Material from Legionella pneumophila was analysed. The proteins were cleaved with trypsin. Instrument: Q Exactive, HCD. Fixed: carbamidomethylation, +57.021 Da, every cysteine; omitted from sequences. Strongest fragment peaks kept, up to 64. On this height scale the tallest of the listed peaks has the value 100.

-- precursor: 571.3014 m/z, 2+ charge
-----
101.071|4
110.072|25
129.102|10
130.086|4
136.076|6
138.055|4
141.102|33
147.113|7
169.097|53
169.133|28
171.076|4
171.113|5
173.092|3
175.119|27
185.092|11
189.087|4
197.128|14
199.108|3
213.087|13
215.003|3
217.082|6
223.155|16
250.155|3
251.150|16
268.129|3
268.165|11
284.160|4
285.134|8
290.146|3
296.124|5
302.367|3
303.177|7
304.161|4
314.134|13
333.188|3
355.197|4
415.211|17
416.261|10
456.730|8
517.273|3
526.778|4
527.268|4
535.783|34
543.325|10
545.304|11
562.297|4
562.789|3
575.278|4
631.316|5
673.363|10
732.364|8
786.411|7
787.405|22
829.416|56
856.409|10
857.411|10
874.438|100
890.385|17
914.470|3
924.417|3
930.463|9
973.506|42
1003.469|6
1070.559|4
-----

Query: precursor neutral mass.
1140.588 Da [(m/z − 1.00728) × 2].

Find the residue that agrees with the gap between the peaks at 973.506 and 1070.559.
They sit 97.053 apart, and that matches proline (P) (residue mass 97.053).

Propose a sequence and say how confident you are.
APVSNQELQR, probability 99%

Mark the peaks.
{"immonium Q": 101.071, "a2": 141.102, "b2": 169.097, "internal-PV-CO": 169.133, "y1": 175.119, "internal-PV": 197.128, "b3-H2O": 250.155, "b3": 268.165, "internal-PVS": 284.160, "y2": 303.177, "b4": 355.197, "y3": 416.261, "y9-H2O^2": 526.778, "y9-NH3^2": 527.268, "y9^2": 535.783, "y4": 545.304, "p-H2O^2": 562.297, "p-NH3^2": 562.789, "y5": 673.363, "y6": 787.405, "y7-NH3": 857.411, "y7": 874.438, "y8": 973.506, "y9": 1070.559}

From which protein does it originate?
Pitrilysin family protein (O6C86_00385, A0AAP3HBE7), residues 353 to 362; the same sequence is also encoded elsewhere (other genes: 3).

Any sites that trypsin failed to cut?
No.